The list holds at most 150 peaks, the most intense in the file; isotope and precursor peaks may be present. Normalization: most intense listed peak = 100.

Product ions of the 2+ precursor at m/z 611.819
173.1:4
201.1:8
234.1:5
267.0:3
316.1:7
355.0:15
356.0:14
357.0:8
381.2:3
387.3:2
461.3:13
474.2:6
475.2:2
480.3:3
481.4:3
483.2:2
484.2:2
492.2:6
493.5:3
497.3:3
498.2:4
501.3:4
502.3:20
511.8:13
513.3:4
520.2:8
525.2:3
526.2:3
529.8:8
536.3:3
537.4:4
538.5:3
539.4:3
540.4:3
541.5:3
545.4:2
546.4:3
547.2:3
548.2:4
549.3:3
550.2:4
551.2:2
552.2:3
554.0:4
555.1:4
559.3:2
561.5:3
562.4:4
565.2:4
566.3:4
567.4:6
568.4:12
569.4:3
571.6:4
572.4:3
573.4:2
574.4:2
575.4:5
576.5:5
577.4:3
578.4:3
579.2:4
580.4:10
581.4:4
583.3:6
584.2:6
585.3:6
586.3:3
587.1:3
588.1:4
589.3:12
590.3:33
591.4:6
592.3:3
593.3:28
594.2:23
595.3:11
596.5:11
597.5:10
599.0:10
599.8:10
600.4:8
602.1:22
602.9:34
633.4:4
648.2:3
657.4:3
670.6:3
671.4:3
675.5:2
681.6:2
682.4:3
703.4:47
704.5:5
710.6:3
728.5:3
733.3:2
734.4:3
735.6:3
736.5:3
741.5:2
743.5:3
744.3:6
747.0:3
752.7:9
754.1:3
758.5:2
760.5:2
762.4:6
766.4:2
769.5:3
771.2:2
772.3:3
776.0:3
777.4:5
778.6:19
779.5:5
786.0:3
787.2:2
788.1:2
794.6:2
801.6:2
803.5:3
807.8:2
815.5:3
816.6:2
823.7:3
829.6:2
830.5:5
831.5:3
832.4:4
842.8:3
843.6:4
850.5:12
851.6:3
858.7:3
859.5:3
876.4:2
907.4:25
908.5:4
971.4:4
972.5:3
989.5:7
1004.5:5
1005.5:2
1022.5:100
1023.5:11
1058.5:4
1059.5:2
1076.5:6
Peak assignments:
* 234.1 = y2 +SK
* 461.3 = y4 +NL
* 590.3 = y5 +E
* 703.4 = y6 +L
* 850.5 = y7 +F
* 907.4 = y8 +G
* 1022.5 = y9 +D
* 511.8 = y9++
* 568.4 = y10++ +I
* 201.1 = b2 +SI
* 316.1 = b3 +D
* 520.2 = b5 +GF
* 633.4 = b6 +L
* 762.4 = b7 +E
* 876.4 = b8 +N
* 989.5 = b9 +L
* 1076.5 = b10 +S
* 832.4 = y7-H2O
* 1004.5 = y9-H2O
* 355.0 = b4-H2O
* 502.3 = b5-H2O
* 744.3 = b7-H2O
* 971.4 = b9-H2O
* 1058.5 = b10-H2O
* 173.1 = a2
* 602.9 = precursor-H2O++
* 591.4 = y5 isotope
* 704.5 = y6 isotope
* 851.6 = y7 isotope
* 908.5 = y8 isotope
* 1023.5 = y9 isotope
Call: SIDGFLENLSK 99%
Elemental formula: C54H87N13O19; Calculated mass: 1221.6241 Da; Protein match: Sporulation stage II, protein E (CD630_26850, Q183C1); Position in protein: 208-218; Taxon: Clostridioides difficile; Neutral mass: 1221.623 Da; Order taken from the database: none

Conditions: Sample source (organism): Clostridioides difficile 630. Protease for the digest: trypsin. Acquisition details: instrument LTQ Orbitrap Velos, fragmentation CID. Fragments were measured at unit resolution, so match them within 0.5 m/z.